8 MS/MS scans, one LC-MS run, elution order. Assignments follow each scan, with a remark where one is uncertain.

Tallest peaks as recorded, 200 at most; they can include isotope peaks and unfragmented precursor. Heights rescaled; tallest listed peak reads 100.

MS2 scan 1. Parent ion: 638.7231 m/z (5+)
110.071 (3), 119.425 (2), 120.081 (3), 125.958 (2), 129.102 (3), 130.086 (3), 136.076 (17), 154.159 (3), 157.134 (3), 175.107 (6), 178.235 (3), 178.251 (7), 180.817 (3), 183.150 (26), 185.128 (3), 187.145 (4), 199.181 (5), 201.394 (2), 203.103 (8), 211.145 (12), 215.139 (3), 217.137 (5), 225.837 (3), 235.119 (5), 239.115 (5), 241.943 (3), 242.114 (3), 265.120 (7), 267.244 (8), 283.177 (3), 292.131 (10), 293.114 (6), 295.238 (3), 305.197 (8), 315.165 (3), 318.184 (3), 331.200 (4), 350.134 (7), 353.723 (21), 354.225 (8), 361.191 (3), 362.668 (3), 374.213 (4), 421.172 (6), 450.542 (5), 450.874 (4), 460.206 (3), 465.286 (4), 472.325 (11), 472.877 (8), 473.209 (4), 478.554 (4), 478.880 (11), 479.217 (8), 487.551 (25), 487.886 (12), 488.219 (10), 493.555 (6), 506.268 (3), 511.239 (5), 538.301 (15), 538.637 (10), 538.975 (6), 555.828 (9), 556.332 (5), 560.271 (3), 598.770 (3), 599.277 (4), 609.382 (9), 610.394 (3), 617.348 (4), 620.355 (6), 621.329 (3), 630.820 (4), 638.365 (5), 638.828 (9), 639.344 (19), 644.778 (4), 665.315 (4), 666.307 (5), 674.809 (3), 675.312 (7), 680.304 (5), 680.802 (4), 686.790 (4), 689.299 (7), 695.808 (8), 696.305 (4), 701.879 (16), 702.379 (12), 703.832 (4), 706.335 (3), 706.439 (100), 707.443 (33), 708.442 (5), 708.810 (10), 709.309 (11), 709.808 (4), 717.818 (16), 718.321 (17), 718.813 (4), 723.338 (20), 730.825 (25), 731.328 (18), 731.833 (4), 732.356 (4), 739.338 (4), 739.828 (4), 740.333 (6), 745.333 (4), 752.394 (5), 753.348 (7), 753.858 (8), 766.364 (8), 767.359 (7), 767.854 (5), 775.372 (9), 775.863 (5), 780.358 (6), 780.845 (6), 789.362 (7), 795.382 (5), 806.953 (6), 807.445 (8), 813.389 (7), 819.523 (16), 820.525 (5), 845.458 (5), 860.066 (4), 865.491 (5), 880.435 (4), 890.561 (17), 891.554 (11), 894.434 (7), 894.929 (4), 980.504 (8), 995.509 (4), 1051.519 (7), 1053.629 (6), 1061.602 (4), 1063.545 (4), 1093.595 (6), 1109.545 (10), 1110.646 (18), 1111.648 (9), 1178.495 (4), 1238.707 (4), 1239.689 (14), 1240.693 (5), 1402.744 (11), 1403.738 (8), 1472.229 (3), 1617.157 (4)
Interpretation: TTGVVLDSGDGVTHTVPIYEGYALPHAILR plus a calcium ion in place of two protons (+37.947 Da), site not determined (prob. 0.40)
Identified fragments:
110.071: imm(H)
136.076: imm(Y)
157.134: int. AL-CO
175.107: a2
183.150: int. PI-CO
185.128: int. AL
203.103: b2
211.145: int. PI
235.119: int. PH
239.115: int. TH
242.114: b3-H2O
265.120: int. YE-CO
292.131: int. GYA
293.114: int. YE
305.197: y5++
350.134: int. YEG
353.723: y6++
354.225: y6++ 13C
421.172: int. EGYA
472.325: y4
538.301: y14+++
538.637: y14+++ 13C
538.975: y14+++ 13C2
555.828: y10++
556.332: y10++ 13C
560.271: int. PIYEG
609.382: y5
620.355: y11++
680.304: b14-H2O++
680.802: b14-H2O++ 13C
689.299: b14++
701.879: y12++
702.379: y12++ 13C
706.439: y6
707.443: y6 13C
708.442: y6 13C2
723.338: int. PIYEGY
730.825: b15-H2O++
731.328: b15-H2O++ 13C
731.833: b15-H2O++ 13C2
739.828: b15++
740.333: b15++ 13C
780.358: b16-H2O++
789.362: b16++
806.953: y14++
819.523: y7
820.525: y7 13C
890.561: y8
894.434: b18++
894.929: b18++ 13C
1053.629: y9
1110.646: y10
1111.648: y10 13C
1239.689: y11
1240.693: y11 13C
1402.744: y12
1403.738: y12 13C

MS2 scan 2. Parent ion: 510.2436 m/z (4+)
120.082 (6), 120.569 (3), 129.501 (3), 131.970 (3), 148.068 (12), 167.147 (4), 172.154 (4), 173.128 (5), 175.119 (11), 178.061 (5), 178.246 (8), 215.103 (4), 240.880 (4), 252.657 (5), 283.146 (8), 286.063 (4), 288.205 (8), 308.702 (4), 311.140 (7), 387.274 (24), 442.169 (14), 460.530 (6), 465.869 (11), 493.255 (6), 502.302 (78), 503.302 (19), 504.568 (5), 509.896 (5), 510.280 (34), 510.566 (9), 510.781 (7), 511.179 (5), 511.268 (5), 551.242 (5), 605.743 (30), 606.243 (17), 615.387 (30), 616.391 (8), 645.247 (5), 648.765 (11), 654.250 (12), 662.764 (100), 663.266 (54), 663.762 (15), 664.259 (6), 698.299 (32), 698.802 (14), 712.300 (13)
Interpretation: GHYTEGAELVDNVLDVIR plus a calcium ion in place of two protons (+37.947 Da), site not determined (prob. 0.40)
Identified fragments:
175.119: y1
215.103: int. VD
288.205: y2
387.274: y3
502.302: y4
503.302: y4 13C
605.743: b11++
606.243: b11++ 13C
615.387: y5
616.391: y5 13C
654.250: b12-NH3++
662.764: b12++
663.266: b12++ 13C
663.762: b12++ 13C2
664.259: b12++ 13C3
712.300: b13++

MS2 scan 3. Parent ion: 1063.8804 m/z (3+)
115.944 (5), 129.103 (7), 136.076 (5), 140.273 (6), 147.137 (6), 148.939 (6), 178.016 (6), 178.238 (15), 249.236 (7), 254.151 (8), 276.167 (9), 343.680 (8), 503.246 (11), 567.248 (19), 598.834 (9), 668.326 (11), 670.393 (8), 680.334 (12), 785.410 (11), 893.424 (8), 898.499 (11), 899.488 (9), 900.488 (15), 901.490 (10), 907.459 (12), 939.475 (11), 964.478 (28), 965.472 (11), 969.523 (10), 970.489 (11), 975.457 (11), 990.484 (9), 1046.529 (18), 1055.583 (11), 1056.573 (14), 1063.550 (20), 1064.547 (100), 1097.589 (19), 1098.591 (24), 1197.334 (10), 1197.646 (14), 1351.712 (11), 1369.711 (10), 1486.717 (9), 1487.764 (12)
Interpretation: KVTTPEEIAQVATISAN(deam)GDTVVGNLISDAM(ox)K (prob. 0.50); KVTTPEEIAQ(deam)VATISANGDTVVGNLISDAM(ox)K (prob. 0.30); KVTTPEEIAQVATISANGDTVVGNLISDAM(ox)K with an M+1 precursor (prob. 0.05)
Protein's organism: Caenorhabditis elegans
Identified fragments, taking the likeliest candidate:
129.103: y1-H2O
503.246: y5-CH4SO
567.248: y5
598.834: b11++
668.326: int. PEEIAQ
680.334: y6
785.410: b7
898.499: b8
900.488: y9-CH4SO
901.490: y9-CH4SO 13C
907.459: y8
964.478: y9
969.523: b9
1046.529: y10-NH3
1097.589: b10
1098.591: b10 13C
1351.712: b13-NH3

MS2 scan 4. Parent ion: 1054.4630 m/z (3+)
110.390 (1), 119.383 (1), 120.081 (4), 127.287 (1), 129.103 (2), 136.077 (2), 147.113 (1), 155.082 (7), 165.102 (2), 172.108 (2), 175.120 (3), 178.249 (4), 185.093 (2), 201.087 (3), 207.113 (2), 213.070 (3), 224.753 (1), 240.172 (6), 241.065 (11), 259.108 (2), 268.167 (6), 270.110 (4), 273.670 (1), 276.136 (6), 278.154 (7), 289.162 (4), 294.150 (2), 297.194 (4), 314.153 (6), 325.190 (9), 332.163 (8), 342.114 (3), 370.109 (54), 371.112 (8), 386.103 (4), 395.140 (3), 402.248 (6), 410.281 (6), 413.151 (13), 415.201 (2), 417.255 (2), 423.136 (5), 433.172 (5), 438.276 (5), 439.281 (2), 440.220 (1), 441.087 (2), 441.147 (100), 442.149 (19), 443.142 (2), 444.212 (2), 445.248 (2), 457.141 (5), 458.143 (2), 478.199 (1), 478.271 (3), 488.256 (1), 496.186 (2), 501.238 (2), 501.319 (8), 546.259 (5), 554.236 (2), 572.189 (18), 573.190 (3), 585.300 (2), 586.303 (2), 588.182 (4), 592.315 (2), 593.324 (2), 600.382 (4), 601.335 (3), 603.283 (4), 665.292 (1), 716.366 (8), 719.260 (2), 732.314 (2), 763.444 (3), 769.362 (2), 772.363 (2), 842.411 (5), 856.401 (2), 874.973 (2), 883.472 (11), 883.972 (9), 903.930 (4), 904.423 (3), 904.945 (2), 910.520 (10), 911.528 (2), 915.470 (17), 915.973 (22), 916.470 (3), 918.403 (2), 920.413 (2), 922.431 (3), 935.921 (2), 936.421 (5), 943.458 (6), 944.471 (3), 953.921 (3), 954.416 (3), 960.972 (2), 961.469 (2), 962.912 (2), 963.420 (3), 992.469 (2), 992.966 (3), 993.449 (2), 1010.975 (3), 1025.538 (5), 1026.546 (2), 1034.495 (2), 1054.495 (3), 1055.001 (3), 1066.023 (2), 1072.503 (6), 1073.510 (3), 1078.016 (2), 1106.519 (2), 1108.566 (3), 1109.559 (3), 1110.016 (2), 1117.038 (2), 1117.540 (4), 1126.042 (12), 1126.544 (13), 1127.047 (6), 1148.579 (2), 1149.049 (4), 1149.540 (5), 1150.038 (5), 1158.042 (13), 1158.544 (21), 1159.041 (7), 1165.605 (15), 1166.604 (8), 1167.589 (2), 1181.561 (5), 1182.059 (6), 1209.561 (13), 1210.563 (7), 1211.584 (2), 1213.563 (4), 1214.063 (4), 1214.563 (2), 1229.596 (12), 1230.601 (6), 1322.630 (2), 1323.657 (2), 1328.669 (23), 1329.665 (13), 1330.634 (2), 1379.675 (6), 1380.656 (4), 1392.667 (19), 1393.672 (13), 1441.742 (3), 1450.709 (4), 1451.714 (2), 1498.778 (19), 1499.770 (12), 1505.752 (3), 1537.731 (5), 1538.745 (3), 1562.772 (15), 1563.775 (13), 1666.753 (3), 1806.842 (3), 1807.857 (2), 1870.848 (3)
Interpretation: C(pyrocam)PEAMFQPSFLGM(ox)ESAGIHETSYNSIMK (prob. 0.75)
Identified fragments:
120.081: imm(F)
129.103: y1-H2O
136.077: imm(Y)
147.113: y1
185.093: int. PS
201.087: int. EA
213.070: a2
241.065: b2
276.136: int. FQ
278.154: y2
314.153: int. PSF-H2O
332.163: int. PSF
342.114: a3
370.109: b3
371.112: b3 13C
413.151: a4
423.136: b4-H2O
441.147: b4
442.149: b4 13C
445.248: int. PSFL
478.271: y4
572.189: b5
573.190: b5 13C
592.315: y5
719.260: b6
769.362: y14++
842.411: y7
935.921: y17++
936.421: y17++ 13C
943.458: y8
992.469: y18++
992.966: y18++ 13C
1072.503: y9
1073.510: y9 13C
1126.042: y21-CH4SO++
1126.544: y21-CH4SO++ 13C
1127.047: y21-CH4SO++ 13C2
1149.049: y21-H2O++
1158.042: y21++
1158.544: y21++ 13C
1159.041: y21++ 13C2
1209.561: y10
1210.563: y10 13C
1213.563: y22-NH3++
1214.063: y22-NH3++ 13C
1214.563: y22-NH3++ 13C2
1322.630: y11
1379.675: y12
1450.709: y13
1451.714: y13 13C
1537.731: y14
1538.745: y14 13C
1666.753: y15
1806.842: y17-CH4SO
1807.857: y17-CH4SO 13C
1870.848: y17

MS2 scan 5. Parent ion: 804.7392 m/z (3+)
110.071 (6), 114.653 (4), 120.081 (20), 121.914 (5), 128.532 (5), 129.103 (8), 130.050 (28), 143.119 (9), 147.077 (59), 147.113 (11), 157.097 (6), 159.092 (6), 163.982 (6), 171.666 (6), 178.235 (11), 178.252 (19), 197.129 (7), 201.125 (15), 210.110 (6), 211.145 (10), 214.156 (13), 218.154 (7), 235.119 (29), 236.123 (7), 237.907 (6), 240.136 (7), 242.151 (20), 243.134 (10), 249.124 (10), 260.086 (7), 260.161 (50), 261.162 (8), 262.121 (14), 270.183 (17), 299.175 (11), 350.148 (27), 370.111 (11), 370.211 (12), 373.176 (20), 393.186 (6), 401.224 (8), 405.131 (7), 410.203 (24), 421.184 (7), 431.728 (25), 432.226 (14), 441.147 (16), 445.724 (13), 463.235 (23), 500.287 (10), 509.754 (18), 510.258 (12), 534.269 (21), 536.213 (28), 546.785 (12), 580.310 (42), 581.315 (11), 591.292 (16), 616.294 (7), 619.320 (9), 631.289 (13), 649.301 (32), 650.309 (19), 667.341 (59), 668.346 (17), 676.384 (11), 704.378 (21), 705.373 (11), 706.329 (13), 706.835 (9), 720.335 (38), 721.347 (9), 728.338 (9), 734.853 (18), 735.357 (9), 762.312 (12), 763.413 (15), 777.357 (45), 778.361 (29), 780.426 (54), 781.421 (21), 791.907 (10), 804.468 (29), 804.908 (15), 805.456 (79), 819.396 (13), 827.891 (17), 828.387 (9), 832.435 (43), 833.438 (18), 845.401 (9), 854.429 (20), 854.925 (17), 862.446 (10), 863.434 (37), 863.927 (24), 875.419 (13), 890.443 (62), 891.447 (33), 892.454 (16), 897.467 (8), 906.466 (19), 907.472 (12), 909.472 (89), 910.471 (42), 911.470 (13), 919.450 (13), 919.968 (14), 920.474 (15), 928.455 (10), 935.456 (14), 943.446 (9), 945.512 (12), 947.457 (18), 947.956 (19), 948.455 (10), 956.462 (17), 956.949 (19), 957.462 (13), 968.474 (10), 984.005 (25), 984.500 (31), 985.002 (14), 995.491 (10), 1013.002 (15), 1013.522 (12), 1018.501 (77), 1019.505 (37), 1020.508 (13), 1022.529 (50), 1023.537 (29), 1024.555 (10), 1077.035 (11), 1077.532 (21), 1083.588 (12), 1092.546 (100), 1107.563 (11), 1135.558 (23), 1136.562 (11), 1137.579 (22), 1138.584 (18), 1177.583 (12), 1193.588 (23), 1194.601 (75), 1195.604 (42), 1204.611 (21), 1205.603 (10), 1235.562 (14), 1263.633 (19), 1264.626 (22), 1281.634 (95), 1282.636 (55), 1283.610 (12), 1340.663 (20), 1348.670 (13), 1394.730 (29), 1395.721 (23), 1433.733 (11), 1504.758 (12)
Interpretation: none found

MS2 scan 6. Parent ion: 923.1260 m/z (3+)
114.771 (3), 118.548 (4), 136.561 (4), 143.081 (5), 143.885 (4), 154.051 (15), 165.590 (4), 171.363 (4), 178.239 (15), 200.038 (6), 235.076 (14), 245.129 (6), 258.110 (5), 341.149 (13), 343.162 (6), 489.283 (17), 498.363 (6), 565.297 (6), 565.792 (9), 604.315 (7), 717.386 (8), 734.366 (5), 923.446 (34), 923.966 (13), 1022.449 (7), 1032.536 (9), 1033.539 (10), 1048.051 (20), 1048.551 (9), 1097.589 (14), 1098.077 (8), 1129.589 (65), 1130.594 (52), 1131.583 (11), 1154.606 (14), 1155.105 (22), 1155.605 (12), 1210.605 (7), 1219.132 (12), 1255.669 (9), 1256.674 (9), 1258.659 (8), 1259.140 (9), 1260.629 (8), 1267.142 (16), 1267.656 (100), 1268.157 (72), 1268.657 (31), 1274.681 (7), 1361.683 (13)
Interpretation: SM(ox)PQDVQVVLLSATMPSEVLDVTNR + a sodium ion in place of a proton (+21.982 Da) (site open) (prob. 0.40)
Identified fragments:
235.076: b2
489.283: y4
565.297: y10++
604.315: y5
717.386: y6
1022.449: b9
1032.536: y9
1033.539: y9 13C
1129.589: y10
1130.594: y10 13C
1154.606: y21++
1155.105: y21++ 13C
1155.605: y21++ 13C2
1258.659: y23-NH3++
1260.629: y11
1267.142: y23++
1361.683: y12

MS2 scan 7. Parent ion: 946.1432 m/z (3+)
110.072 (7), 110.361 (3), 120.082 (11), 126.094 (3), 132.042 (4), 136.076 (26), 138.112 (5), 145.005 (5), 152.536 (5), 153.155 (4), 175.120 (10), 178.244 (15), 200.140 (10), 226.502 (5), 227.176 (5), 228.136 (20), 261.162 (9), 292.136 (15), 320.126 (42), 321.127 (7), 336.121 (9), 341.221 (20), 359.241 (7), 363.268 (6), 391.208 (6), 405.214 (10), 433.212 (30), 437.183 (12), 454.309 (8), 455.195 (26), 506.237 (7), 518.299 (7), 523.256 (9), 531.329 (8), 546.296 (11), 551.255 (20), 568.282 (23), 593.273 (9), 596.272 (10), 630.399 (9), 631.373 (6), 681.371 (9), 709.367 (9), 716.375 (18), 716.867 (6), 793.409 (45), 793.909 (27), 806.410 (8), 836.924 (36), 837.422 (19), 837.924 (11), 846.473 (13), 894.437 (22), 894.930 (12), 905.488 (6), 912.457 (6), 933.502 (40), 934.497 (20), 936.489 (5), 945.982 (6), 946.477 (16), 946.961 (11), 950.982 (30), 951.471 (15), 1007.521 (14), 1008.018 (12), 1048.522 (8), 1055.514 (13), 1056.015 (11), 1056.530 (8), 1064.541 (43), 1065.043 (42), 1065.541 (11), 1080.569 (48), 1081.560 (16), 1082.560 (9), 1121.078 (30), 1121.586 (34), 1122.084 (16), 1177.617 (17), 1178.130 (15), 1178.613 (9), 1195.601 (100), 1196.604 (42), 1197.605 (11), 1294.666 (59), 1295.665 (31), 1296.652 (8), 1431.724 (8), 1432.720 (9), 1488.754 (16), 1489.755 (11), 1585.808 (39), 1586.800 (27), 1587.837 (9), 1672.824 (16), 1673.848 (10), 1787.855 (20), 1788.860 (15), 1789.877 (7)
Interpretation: YN(deam)GFLINLIDSPGHVDFSSEVTAALR (prob. 0.98)
Modified residues: deamidation on N2
Monoisotopic mass: 2835.4079 Da
Protein's organism: Caenorhabditis elegans
Identified fragments:
110.072: imm(H)
120.082: imm(F)
136.076: imm(Y)
175.120: y1
200.140: int. IN-CO
227.176: int. LI
228.136: int. IN
261.162: int. FL
320.126: int. N(deam)GF
321.127: int. N(deam)GF 13C
336.121: b3
341.221: int. LIN
359.241: y3
391.208: int. PGHV
433.212: int. N(deam)GFL
506.237: int. PGHVD
531.329: y5
568.282: a5
596.272: b5
630.399: y6
709.367: b6
716.375: y13++
793.409: y15++
793.909: y15++ 13C
836.924: y16++
837.422: y16++ 13C
837.924: y16++ 13C2
846.473: y8
894.437: y17++
933.502: y9
934.497: y9 13C
936.489: b8
950.982: y18++
1007.521: y19++
1008.018: y19++ 13C
1064.541: y20++
1065.043: y20++ 13C
1065.541: y20++ 13C2
1080.569: y10
1121.078: y21++
1121.586: y21++ 13C
1122.084: y21++ 13C2
1177.617: y22++
1195.601: y11
1196.604: y11 13C
1197.605: y11 13C2
1294.666: y12
1295.665: y12 13C
1431.724: y13
1432.720: y13 13C
1488.754: y14
1489.755: y14 13C
1585.808: y15
1586.800: y15 13C
1672.824: y16
1787.855: y17
1788.860: y17 13C
1789.877: y17 13C2

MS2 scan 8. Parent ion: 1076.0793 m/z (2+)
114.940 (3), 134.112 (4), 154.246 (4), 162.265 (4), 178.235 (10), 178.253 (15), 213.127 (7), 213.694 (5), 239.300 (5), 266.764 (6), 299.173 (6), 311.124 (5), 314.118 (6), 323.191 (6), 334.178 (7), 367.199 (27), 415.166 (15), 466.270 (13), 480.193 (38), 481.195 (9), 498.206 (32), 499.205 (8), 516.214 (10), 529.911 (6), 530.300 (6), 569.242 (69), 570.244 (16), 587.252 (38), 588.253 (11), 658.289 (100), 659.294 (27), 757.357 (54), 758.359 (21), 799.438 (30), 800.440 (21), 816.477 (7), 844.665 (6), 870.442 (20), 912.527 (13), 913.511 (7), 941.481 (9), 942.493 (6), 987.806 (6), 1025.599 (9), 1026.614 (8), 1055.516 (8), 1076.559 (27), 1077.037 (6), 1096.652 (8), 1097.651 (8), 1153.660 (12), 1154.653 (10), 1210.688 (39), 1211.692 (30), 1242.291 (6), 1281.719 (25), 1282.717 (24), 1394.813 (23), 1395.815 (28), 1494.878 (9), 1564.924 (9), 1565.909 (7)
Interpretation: C(pyrocam)VATTAAVLAGGALIGYLVGYK (prob. 0.70)
Identified fragments:
299.173: int. LAGG
314.118: b3
334.178: int. IGY
367.199: y3
415.166: b4
466.270: y4
498.206: b5-H2O
499.205: b5-H2O 13C
516.214: b5
569.242: b6-H2O
570.244: b6-H2O 13C
587.252: b6
588.253: b6 13C
658.289: b7
659.294: b7 13C
757.357: b8
758.359: b8 13C
799.438: y7
800.440: y7 13C
870.442: b9
912.527: y8
941.481: b10
1025.599: y9
1055.516: b12
1096.652: y10
1097.651: y10 13C
1153.660: y11
1210.688: y12
1211.692: y12 13C
1281.719: y13
1282.717: y13 13C
1394.813: y14
1395.815: y14 13C
1564.924: y16

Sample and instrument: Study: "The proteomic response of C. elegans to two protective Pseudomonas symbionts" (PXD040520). The sample is from Caenorhabditis elegans. About 1,500 worms per replicate were lysed with SDS/guanidinium buffer, sonicated with glass beads, reduced, alkylated and digested by SP3. Label-free DDA HCD nanoLC-MS/MS used a 2 h gradient on a 50 cm C18 column with an Orbitrap Fusion Lumos. Experimental condition: material: whole body; genotype: wild type; treatment: Pseudomonas lurida MYb11; time: 12 h post L4 (young adult); medium: peptone-free medium plates. Enzyme: trypsin. Instrument = Orbitrap Fusion Lumos; fragmentation = HCD.